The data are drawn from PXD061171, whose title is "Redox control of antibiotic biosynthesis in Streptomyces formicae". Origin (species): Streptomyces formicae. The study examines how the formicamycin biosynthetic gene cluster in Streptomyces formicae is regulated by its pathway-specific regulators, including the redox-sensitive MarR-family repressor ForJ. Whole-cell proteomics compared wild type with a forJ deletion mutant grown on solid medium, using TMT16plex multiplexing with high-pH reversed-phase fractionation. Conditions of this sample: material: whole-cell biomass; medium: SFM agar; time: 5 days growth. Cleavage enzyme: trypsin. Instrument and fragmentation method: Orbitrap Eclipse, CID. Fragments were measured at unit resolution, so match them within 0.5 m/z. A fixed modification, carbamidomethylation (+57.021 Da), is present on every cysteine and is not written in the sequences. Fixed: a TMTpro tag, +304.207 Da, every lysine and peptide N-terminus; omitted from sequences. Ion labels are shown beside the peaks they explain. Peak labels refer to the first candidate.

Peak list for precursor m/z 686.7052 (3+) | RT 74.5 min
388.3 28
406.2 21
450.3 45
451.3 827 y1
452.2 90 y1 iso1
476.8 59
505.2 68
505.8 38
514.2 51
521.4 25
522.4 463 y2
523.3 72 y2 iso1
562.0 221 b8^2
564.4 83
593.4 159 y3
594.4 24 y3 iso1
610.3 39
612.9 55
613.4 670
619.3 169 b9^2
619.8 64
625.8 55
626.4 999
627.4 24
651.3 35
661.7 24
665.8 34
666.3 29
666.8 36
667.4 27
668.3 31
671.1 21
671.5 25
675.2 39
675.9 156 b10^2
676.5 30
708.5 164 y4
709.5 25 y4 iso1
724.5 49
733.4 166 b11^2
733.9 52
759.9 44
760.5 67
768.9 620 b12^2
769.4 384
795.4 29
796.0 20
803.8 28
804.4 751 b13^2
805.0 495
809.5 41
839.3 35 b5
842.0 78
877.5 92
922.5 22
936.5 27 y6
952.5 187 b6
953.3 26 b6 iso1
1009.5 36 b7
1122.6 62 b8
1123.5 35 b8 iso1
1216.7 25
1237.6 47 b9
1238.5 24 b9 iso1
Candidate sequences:
- TTCGDIGLDLDAAK	almost certain, 99%
Modified residues: only the fixed ones
Theoretical neutral mass: 2057.0960 Da
Backbone bonds with an ion: 9 of 13
Species: Streptomyces formicae
Residues whose order the peaks leave open: T1-D5